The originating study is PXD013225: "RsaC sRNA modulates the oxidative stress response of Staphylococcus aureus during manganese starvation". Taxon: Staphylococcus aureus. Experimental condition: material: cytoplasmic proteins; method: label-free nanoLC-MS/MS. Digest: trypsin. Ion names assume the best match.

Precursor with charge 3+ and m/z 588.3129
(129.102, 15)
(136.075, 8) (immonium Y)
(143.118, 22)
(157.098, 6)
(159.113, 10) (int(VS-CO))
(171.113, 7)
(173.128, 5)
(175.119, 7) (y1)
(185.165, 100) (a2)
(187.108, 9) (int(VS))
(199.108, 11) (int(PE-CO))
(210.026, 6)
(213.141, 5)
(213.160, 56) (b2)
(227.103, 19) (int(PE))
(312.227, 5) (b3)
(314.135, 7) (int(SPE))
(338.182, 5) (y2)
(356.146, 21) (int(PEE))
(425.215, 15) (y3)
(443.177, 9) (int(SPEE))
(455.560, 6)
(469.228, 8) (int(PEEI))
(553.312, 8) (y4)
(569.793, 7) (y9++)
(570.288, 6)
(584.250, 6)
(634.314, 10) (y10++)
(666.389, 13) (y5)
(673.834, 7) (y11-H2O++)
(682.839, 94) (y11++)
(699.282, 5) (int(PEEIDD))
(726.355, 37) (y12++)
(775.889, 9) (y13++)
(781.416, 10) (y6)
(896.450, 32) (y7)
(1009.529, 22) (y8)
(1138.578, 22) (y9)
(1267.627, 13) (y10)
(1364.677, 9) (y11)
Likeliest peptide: VIVSPEEIDDLKSYR [confident, 99%]
PTMs: none; Molecular formula: C78H127N19O27; Error: +1.1 ppm; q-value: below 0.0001; From protein: Ribonuclease Y (rny, P67277); Species: Staphylococcus aureus; Neutral mass: 1761.917 Da; Residues the ladder does not order: V1-I2